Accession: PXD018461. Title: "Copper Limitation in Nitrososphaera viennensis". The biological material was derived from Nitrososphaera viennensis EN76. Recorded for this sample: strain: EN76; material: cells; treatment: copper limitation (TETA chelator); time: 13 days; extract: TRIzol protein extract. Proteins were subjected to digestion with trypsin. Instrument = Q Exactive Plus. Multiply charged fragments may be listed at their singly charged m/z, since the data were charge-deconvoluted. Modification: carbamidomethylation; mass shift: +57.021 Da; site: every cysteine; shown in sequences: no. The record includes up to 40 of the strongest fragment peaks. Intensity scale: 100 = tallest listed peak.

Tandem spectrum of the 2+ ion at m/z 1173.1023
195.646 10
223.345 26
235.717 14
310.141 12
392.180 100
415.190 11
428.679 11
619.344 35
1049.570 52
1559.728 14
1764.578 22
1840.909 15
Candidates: {"LYDIPTESYTLPVAYPDLFK": "uncertain, 60%"}
Neutral mass: 2344.190 Da
Assignments: y5 619.344, y9 1049.570, y16 1840.909, b3 392.180